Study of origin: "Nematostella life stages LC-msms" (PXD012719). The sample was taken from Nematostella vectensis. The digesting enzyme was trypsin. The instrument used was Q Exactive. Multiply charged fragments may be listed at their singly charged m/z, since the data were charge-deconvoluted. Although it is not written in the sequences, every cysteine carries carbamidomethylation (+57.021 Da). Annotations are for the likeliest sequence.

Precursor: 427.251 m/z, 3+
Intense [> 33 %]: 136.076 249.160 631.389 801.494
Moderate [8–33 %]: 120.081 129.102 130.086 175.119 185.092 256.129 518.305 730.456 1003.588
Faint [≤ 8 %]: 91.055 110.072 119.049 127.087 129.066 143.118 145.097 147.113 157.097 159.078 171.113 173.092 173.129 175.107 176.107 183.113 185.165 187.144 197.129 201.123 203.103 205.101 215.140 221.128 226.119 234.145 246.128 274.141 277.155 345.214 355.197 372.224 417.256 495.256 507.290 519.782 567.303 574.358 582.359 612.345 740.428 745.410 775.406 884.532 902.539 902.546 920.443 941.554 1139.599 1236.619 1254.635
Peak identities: 175.119 is y1; 417.256 is y3; 518.305 is y4; 631.389 is y5; 730.456 is y6; 801.494 is y7; 902.539 is y8; 1003.588 is y9; 277.155 is b2; 884.532 is y8-H2O; 249.160 is a2; 143.118 is int(AV-CO); 145.097 is int(TA-CO); 171.113 is int(AV); 173.092 is int(TA); 175.107 is int(TT-CO); 185.092 is int(TT-H2O); 187.144 is int(LT-CO); 197.129 is int(LT-H2O); 203.103 is int(TT); 215.140 is int(LT); 256.129 is int(TTA-H2O); 274.141 is int(TTA); 136.076 is imm Y
Proposed sequence: YLTTAVITNKR
Est. probability: 0.99
Also possible: -
PTMs: none
Chemical formula: C57H98N16O17
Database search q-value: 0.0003
Protein match: Eukaryotic translation initiation factor 3 subunit E (v1g163572, A7RWP6)
Location: 257-267
Protein's organism: Nematostella vectensis
Residues the ladder does not order: Y1-L2, N9-K10